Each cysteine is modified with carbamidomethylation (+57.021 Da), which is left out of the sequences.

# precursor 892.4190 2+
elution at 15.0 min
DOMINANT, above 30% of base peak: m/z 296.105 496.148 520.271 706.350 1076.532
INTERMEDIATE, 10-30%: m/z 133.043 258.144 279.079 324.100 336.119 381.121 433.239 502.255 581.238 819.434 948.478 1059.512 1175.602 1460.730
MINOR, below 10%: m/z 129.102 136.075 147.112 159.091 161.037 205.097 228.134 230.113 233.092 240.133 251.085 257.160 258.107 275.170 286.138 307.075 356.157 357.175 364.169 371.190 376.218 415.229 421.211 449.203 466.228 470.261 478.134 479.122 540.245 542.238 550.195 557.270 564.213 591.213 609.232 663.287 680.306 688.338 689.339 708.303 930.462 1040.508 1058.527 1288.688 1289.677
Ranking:
  CYGDLVQELWSGTQK (very high, 99%)
Modified residues: only the fixed ones
Monoisotopic mass: 1782.8247 Da
Matched intensity: 86%
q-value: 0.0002
Marked peaks: 296.105: a(2), 520.271: y(5), 496.148: b(4), 706.350: y(6), 1076.532: y(9), 1175.602: y(10), 1059.512: y(9)-NH3, 819.434: y(7), 948.478: y(8), 324.100: b(2), 381.121: b(3), 433.239: y(4), 1460.730: y(13), 336.119: YGD internal, 133.043: a(1), 581.238: a(5), 258.144: y(2)-NH3, 502.255: y(5)-H2O, 286.138: GDL internal, 136.075: Y immonium, 609.232: b(5), 415.229: y(4)-H2O, 376.218: y(3), 159.091: W immonium, 275.170: y(2), 371.190: QEL internal, 1058.527: y(9)-H2O, 257.160: y(2)-H2O, 478.134: b(4)-H2O, 930.462: y(8)-H2O, 449.203: YGDL internal, 129.102: y(1)-H2O, 258.107: QE internal, 1288.688: y(11), 147.112: y(1), 557.270: QELW internal, 357.175: VQE internal, 466.228: y(8)-NH3 2+, 228.134: VQ internal, 708.303: b(6), 688.338: y(6)-H2O, 680.306: a(6), 470.261: LVQE internal, 230.113: TQ internal

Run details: Enzyme: trypsin. Instrument | Orbitrap Fusion Lumos.